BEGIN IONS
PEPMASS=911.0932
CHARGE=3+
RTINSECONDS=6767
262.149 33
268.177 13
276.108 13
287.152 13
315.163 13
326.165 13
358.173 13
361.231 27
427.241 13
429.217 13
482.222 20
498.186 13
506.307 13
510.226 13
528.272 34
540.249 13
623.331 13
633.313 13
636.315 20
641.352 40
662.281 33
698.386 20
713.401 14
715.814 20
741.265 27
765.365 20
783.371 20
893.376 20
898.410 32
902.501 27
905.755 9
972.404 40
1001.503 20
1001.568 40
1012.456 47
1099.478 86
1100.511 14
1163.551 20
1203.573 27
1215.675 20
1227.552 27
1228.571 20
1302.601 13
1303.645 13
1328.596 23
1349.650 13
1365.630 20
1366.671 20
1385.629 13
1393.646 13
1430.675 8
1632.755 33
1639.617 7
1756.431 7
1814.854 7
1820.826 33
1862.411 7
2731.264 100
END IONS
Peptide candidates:
  VAEEVIFGDENVTTGASNDFM[Oxidation]QVSR [0.99]
Mods: oxidation on M21
Theoretical neutral mass: 2730.2443 Da
Intensity explained: 49%
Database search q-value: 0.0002
Neutral mass: 2730.258 Da
Residues the ladder does not order: V1-V5, G8-N11, G15-A16, M21-V23, S24-R25
Fragment annotation: 2731.264 -> precursor | 1099.478 -> y(9) | 1012.456 -> y(8) | 972.404 -> y(18)++ | 641.352 -> b(6) | 528.272 -> b(5) | 262.149 -> y(2) | 1632.755 -> b(16) | 898.410 -> y(7) | 1203.573 -> b(11) | 1227.552 -> y(11) | 1328.596 -> y(12) | 636.315 -> y(5) | 765.365 -> y(6)-H2O | 783.371 -> y(6) | 1163.551 -> y(11)-CH4SO | 623.331 -> b(6)-H2O | 1302.601 -> b(12)

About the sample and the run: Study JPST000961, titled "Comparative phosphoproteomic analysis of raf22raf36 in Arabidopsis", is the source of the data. The origin of the sample is Arabidopsis thaliana. Phosphopeptide-enriched protein digests from Arabidopsis plants analysed by LC-MS/MS on a TripleTOF 5600. Digestion was done with trypsin. The mass spectrometer used for acquisition was TripleTOF 5600.